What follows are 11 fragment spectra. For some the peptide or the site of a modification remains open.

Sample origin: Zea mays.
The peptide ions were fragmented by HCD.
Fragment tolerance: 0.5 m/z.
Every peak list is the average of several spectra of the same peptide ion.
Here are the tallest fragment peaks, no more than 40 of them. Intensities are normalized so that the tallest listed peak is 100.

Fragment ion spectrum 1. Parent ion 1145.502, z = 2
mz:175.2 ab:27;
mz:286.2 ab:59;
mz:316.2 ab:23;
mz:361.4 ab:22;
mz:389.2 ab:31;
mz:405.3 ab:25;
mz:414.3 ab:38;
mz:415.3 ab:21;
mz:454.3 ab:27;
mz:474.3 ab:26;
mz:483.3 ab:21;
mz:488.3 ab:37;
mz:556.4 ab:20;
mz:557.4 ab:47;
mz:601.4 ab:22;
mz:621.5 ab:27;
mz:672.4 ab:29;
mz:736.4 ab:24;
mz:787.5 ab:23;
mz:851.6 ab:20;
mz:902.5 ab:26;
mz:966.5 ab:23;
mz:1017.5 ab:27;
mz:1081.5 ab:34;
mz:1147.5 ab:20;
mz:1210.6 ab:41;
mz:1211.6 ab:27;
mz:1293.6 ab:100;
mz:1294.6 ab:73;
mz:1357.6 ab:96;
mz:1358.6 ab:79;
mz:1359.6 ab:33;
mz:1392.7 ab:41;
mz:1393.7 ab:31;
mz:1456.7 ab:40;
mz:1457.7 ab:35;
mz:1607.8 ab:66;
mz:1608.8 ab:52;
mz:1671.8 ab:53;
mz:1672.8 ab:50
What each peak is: 175.2 = y1 +R; 361.4 = y2 +W; 474.3 = y3 +L; 621.5 = y4 +M(+15.99); 736.4 = y5 +D; 851.6 = y6 +D; 966.5 = y7 +D; 1081.5 = y8 +D; 1210.6 = y9 +E; 1357.6 = y10 +F; 1456.7 = y11 +V; 1671.8 = y13 +SQ; 286.2 = b3 +IGD; 601.4 = b6-H2O; 405.3 = a4; 1211.6 = y9 13C; 1358.6 = y10 13C; 1457.7 = y11 13C; 1672.8 = y13 13C
Best hit: IGDFSVSQVFEDDDDM(+15.99)LWR
Reliability: 98%
Calculated mass: 2288.9896 Da

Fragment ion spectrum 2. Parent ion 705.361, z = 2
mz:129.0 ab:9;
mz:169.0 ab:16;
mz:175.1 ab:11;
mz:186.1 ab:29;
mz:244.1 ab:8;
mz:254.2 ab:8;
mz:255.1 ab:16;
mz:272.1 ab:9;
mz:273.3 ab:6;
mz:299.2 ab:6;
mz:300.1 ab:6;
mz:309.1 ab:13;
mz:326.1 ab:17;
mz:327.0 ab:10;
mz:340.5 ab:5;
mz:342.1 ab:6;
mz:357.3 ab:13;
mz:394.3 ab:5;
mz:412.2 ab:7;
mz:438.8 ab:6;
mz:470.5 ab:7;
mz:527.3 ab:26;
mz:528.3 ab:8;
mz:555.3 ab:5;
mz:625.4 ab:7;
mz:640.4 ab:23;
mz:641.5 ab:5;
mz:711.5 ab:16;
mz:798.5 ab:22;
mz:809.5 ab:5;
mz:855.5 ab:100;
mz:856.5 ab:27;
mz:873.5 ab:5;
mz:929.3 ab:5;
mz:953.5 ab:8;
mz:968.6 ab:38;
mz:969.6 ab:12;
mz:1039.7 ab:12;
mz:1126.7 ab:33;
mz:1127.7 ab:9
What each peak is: 175.1 = y1 +R; 342.1 = y2 +S(+79.97); 625.4 = y5 +GLI; 809.5 = y7 +AL; 953.5 = y9 +GS; 186.1 = b2 +GQ; 244.1 = y2-H3PO4; 357.3 = y3-H3PO4; 470.5 = y4-H3PO4; 527.3 = y5-H3PO4; 640.4 = y6-H3PO4; 711.5 = y7-H3PO4; 798.5 = y8-H3PO4; 855.5 = y9-H3PO4; 968.6 = y10-H3PO4; 1039.7 = y11-H3PO4; 1126.7 = y12-H3PO4; 169.0 = b2-NH3; 255.1 = b3-H2O; 326.1 = b4-H2O; 528.3 = y5-H3PO4 13C; 641.5 = y6-H3PO4 13C; 856.5 = y9-H3PO4 13C; 969.6 = y10-H3PO4 13C; 1127.7 = y12-H3PO4 13C
Best hit: GQSALGSALGLIS(+79.97)R
Reliability: 99%
Calculated mass: 1408.7075 Da

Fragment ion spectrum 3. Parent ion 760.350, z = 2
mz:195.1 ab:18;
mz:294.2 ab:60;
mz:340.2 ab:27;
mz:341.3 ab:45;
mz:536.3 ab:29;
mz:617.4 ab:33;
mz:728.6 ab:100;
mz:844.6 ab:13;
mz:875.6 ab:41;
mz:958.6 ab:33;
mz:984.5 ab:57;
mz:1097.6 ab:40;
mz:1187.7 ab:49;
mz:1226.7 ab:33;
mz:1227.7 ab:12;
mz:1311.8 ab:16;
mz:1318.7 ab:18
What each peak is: 294.2 = y2 +M(+15.99)K; 536.3 = y4 +IE; 875.6 = y7 +PEL; 984.5 = b8; 1097.6 = b9 +I; 1226.7 = b10 +E; 617.4 = y10-H2O(2+) or a5; 1227.7 = b10 13C
Best hit: HMNDFPELIEM(+15.99)K
Reliability: 90%
Calculated mass: 1518.6847 Da

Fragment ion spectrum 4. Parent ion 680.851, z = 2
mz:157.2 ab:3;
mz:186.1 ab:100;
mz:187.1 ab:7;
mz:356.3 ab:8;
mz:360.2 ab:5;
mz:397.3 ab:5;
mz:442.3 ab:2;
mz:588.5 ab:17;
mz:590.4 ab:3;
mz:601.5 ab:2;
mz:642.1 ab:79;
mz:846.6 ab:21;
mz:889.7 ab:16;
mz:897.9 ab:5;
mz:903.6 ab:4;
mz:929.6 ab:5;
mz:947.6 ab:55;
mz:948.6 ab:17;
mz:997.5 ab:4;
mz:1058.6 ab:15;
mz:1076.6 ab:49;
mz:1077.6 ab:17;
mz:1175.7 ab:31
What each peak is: 588.5 = y5; 846.6 = y7 +EE; 947.6 = y8 +T; 1076.6 = y9 +E; 1175.7 = y10 +V; 186.1 = b2 +GQ; 356.3 = y3-H2O; 929.6 = y8-H2O; 1058.6 = y9-H2O; 397.3 = b4-NH3; 948.6 = y8 13C; 1077.6 = y9 13C
Best hit: GQVETEETLQVK
Reliability: 90%
Calculated mass: 1359.6882 Da

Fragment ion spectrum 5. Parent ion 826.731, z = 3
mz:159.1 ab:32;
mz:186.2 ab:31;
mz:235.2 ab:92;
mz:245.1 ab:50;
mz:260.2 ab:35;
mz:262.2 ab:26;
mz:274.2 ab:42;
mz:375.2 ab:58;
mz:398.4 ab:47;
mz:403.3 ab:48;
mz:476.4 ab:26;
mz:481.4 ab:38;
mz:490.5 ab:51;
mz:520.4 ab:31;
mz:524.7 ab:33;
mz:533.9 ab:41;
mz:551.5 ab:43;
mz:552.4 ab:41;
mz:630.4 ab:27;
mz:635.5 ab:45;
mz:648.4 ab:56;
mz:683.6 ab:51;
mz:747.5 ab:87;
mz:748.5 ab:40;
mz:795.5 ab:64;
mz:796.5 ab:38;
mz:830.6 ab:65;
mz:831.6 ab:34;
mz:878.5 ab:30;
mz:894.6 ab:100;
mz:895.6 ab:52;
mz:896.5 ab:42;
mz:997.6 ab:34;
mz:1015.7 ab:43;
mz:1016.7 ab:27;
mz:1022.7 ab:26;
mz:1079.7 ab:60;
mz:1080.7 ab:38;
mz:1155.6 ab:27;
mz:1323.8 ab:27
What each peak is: 260.2 = y2 +IK; 520.4 = y4 +M(+15.99)L; 747.5 = y6 +LN; 894.6 = y7 +F; 1022.7 = y8 +Q; 1079.7 = y9 +G; 1323.8 = y11 +DE; 235.2 = b2 +HP; 648.4 = b5 +WNL; 795.5 = b6 +M(+15.99); 398.4 = b6(2+); 997.6 = b8 +TT; 1155.6 = b10 +SA; 403.3 = b3-H2O; 630.4 = b5-H2O; 878.5 = b7-H2O; 159.1 = imm. W; 748.5 = y6 13C; 796.5 = b6 13C; 895.6 = y7 13C; 1080.7 = y9 13C
Best hit: HPWNLM(+15.99)TTSADEGQFLNM(+15.99)LIK
Reliability: 95%
Calculated mass: 2477.1719 Da

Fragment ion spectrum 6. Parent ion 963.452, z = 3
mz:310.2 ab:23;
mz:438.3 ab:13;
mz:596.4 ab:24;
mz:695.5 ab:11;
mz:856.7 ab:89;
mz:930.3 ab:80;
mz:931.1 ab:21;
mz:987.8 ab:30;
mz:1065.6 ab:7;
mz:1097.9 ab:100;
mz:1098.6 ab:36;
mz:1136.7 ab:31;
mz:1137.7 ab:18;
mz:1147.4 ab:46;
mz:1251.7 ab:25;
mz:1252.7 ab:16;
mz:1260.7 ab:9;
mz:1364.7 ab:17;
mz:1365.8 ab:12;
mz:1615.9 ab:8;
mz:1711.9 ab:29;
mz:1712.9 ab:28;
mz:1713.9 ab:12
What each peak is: 310.2 = y2 +YK; 1065.6 = y9; 1136.7 = y10 +A; 1251.7 = y11 +D; 1364.7 = y12 +I; 1711.9 = y15 +PSY; 856.7 = y15(2+); 930.3 = y16(2+) +F; 987.8 = y17(2+) +D; 1097.9 = y19(2+) +GY; 1147.4 = y20(2+) +V; 596.4 = b5; 695.5 = b6 +V; 1137.7 = y10 13C; 1252.7 = y11 13C; 1365.8 = y12 13C; 1712.9 = y15 13C
Best hit: GDYFLVGYDFPSYIDAQDRVDAAYK
Reliability: 90%
Calculated mass: 2887.3341 Da

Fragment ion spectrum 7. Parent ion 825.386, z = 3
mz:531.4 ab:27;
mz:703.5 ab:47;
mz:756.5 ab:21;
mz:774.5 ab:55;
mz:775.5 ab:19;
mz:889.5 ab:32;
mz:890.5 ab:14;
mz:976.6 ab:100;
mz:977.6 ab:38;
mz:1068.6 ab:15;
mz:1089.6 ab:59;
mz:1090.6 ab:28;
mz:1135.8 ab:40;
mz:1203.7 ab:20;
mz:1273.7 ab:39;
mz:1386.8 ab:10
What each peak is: 531.4 = y5; 703.5 = y7 +TA; 774.5 = y8 +A; 889.5 = y9 +D; 976.6 = y10 +S; 1089.6 = y11 +I; 1273.7 = y13 +AL; 1135.8 = y20(2+); 756.5 = y15(2+) or y8-H2O; 775.5 = y8 13C; 890.5 = y9 13C; 977.6 = y10 13C; 1090.6 = y11 13C
Best hit: GM(+15.99)YDFFWTHALISDATADAIGR
Reliability: 85%
Calculated mass: 2473.1372 Da

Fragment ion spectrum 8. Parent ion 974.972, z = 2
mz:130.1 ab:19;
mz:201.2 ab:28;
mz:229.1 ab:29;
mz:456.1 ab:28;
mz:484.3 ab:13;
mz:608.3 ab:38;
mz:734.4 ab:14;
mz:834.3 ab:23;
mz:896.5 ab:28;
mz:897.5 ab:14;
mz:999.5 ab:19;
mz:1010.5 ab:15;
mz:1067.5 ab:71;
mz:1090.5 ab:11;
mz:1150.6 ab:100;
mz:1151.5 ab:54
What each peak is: 896.5 = y7; 1010.5 = y8 +N; 1067.5 = y9 +G; 456.1 = b5-NH3; 608.3 = y10(2+) or a6; 897.5 = y7 13C
Best hit: FPGGNYVM(+15.99)GNYLINAFR
Reliability: 90%
Calculated mass: 1947.9302 Da

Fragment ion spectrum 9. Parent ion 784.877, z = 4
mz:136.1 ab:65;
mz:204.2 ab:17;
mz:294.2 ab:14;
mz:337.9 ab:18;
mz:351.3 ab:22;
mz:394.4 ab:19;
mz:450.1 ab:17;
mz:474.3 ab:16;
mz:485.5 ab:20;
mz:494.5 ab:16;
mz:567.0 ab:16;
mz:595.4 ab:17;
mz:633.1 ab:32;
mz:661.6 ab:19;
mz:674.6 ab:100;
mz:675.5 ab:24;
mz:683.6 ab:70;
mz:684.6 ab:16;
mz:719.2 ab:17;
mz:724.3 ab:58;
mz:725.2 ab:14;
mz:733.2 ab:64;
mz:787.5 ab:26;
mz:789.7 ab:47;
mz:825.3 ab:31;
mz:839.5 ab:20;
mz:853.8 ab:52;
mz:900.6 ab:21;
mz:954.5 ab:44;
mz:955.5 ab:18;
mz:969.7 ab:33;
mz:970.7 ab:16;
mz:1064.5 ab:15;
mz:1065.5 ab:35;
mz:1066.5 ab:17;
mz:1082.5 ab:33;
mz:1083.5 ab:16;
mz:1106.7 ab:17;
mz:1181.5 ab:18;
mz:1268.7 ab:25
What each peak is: 204.2 = y2 +GK; 351.3 = y3 +F; 595.4 = y5 +DE; 724.3 = y6 +E; 839.5 = y7 +D; 954.5 = y8 +D; 1082.5 = y9 +Q; 1181.5 = y10 +V; 1268.7 = y11 +S; 294.2 = b2 +HR; 337.9 = b6(2+); 787.5 = b7 +I; 394.4 = b7(2+); 900.6 = b8 +I; 494.5 = b9(2+) +S; 633.1 = b11(2+) +YN; 683.6 = b12(2+) +T; 733.2 = b13(2+) +V; 789.7 = b14(2+) +L; 825.3 = b15(2+) +A; 853.8 = b16(2+) +G; 1064.5 = y9-H2O; 1065.5 = y9-NH3; 674.6 = b6 or b12-H2O(2+); 136.1 = imm. Y; 725.2 = y6 13C; 955.5 = y8 13C; 1066.5 = y9-NH3 13C; 1083.5 = y9 13C
Best hit: HRPAPDIISYNTVLAGYSVQDDEDEFGK
Reliability: 99%
Calculated mass: 3135.4785 Da

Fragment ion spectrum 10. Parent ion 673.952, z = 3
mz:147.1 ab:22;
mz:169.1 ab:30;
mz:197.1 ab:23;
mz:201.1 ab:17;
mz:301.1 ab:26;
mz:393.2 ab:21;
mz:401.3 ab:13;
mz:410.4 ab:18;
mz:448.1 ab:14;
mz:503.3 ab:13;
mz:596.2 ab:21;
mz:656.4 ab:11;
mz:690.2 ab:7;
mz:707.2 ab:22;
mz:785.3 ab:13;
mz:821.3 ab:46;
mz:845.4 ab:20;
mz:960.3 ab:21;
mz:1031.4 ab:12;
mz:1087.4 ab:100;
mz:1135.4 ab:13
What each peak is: 147.1 = y1 +K; 1087.4 = y9; 401.3 = y10(3+) +I; 785.3 = y14-H2O(2+)
Best hit: IM(+15.99)DGSNADIGAN(+0.98)SYHM(+15.99)YK
Reliability: 50%
Not ruled out: IM(+15.99)DGSN(+0.98)ADIGANSYHM(+15.99)YK (5%)

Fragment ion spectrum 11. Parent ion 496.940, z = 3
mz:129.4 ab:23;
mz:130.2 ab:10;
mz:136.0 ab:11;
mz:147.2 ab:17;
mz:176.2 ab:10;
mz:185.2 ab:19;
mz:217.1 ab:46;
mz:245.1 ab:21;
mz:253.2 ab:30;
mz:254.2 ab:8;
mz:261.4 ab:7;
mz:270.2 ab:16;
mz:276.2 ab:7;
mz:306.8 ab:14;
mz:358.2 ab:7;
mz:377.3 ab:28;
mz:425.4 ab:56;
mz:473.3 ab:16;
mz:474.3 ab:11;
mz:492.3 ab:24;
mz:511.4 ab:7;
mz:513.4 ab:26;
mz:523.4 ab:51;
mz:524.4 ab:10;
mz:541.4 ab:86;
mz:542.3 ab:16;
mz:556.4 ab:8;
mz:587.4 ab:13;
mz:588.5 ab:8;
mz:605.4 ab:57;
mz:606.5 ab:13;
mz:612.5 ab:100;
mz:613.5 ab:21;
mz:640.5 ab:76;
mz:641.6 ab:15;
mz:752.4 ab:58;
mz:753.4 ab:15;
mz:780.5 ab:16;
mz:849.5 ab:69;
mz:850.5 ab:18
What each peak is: 147.2 = y1 +K; 276.2 = y2 +E; 377.3 = y3 +T; 492.3 = y4 +D; 605.4 = y5 +L; 752.4 = y6 +F; 849.5 = y7 +P; 425.4 = y7(2+); 270.2 = b2 +IR; 541.4 = b5 +PSS; 640.5 = b6 +V; 130.2 = y1-NH3; 587.4 = y5-H2O; 253.2 = b2-NH3; 523.4 = b5-H2O; 513.4 = a5; 542.3 = b5 13C; 606.5 = y5 13C; 641.6 = b6 13C; 753.4 = y6 13C; 850.5 = y7 13C
Best hit: IRPSSVPFLDTEK
Reliability: 99%
Calculated mass: 1487.7984 Da